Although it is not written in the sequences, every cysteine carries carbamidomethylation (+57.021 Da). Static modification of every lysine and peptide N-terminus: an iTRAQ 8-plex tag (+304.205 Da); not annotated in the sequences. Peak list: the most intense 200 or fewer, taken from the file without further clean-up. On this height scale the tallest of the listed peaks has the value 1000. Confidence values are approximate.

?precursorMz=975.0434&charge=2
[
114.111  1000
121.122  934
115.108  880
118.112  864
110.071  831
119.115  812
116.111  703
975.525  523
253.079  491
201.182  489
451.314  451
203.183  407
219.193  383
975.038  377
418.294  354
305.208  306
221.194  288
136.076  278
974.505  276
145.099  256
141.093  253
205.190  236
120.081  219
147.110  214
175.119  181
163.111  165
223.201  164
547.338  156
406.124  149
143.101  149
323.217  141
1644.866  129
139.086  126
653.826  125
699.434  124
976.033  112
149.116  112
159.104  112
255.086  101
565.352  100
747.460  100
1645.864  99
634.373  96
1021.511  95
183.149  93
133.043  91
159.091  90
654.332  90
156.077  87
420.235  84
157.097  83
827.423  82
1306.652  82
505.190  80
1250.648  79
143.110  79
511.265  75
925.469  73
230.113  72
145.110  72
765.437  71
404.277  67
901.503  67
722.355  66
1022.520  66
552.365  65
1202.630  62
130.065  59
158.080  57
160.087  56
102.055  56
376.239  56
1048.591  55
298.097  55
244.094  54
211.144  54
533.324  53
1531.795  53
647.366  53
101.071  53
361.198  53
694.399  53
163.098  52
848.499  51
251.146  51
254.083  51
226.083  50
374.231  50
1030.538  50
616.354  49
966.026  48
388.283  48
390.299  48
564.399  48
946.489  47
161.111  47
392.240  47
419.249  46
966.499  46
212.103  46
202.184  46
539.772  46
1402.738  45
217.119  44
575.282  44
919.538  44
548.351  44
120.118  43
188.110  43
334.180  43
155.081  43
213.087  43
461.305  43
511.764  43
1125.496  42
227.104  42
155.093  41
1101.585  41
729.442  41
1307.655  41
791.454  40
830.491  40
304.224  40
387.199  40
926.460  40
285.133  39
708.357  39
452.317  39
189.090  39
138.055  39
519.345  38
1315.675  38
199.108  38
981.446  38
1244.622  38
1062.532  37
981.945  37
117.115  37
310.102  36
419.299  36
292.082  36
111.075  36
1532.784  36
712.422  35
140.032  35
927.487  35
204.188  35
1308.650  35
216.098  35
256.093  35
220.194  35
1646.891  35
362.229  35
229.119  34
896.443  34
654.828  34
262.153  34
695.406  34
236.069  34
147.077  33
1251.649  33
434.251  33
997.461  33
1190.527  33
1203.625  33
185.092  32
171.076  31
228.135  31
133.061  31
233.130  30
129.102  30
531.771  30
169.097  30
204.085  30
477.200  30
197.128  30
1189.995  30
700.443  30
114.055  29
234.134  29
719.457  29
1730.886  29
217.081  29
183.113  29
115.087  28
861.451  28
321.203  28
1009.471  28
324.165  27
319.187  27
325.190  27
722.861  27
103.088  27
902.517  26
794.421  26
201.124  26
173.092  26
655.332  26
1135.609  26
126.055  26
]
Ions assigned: 451.314 is y1 +K, 552.365 is y2 +T, 699.434 is y3 +F, 901.503 is y5 +SD, 1030.538 is y6 +E, 1101.585 is y7 +A, 1202.630 is y8 +T, 1402.738 is y10 +SL, 1531.795 is y11 +E, 418.294 is b1 +I, 547.338 is b2 +E, 634.373 is b3 +S, 747.460 is b4 +L, 848.499 is b5 +T, 919.538 is b6 +A, 1048.591 is b7 +E, 1135.609 is b8 +S, 1250.648 is b9 +D, 616.354 is b3-18, 729.442 is b4-18, 830.491 is b5-18, 390.299 is a1, 519.345 is a2, 719.457 is a4, 966.026 is p-18^2, 975.038 is p^2, 102.055 is Imm-E, 114.111 is tag reporter, 115.108 is tag reporter, 116.111 is tag reporter, 117.115 is tag reporter, 118.112 is tag reporter, 119.115 is tag reporter, 120.118 is tag reporter, 121.122 is tag reporter, 419.299 is b1 isotope, 452.317 is y1 isotope, 700.443 is y3 isotope, 1203.625 is y8 isotope, 1251.649 is b9 isotope
Peptide candidates:
* IESLTAESDFTK (prob. 99%)
Mods: only the fixed ones; Calculated monoisotopic mass: 1948.0614 Da; Precursor error: +5.5 ppm; Bonds covered: 11 of 11; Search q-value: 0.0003; Source protein: Sarcolemmal membrane-associated protein (C7M84_002808, A0A3R7P8I5); Residues: 331-342; Protein's organism: Penaeus vannamei

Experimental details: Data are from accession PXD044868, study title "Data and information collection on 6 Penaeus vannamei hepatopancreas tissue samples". The biological material was derived from Penaeus vannamei. Conditions of this sample: material: hepatopancreas; treatment: white spot syndrome virus infection; time: 12 h post infection. Protein digestion was performed with trypsin. Analysis was carried out on Q Exactive HF.